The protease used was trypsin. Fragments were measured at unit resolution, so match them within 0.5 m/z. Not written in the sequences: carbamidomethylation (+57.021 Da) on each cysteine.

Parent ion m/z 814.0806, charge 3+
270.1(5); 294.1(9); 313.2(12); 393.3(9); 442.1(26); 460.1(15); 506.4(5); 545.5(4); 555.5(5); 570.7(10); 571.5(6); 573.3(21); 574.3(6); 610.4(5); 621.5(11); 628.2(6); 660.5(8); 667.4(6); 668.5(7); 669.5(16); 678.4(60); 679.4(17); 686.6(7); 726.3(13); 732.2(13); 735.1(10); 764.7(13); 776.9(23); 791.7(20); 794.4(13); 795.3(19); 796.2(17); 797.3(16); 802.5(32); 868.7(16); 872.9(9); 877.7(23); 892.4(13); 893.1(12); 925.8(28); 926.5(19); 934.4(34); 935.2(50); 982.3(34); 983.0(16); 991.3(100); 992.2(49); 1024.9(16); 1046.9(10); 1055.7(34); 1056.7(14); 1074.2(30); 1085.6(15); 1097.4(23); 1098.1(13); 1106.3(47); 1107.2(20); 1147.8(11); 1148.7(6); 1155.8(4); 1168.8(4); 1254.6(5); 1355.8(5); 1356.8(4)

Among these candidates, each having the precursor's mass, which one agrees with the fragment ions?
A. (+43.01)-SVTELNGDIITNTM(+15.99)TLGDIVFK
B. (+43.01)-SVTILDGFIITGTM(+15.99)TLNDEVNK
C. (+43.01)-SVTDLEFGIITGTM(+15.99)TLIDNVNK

Answer: A

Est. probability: 0.85
Annotation: y18²⁺ 991.3, y6 678.4, y20²⁺ 1106.3, y17²⁺ 934.4, y19²⁺ 1055.7, y18-H2O²⁺ 982.3, b20²⁺ 1074.2, b4-H2O 442.1, y16²⁺ 877.7, b5 573.3, y14²⁺ or y7 791.7, y6 isotope 679.4, y12-H2O²⁺ or b6-H2O 669.5, y16-H2O²⁺ 868.7, b19²⁺ 1024.9, b10 1085.6, b4 460.1, y8 892.4, b3-H2O 313.2, y5 621.5, b21²⁺ 1147.8, y13²⁺ 735.1, y3 393.3, y2 294.1, y6-H2O 660.5, b5 isotope 574.3, y11²⁺ 628.2, y12 1355.8, y4 506.4, y11 1254.6, b5-H2O 555.5, y12 isotope 1356.8, y21²⁺ 1155.8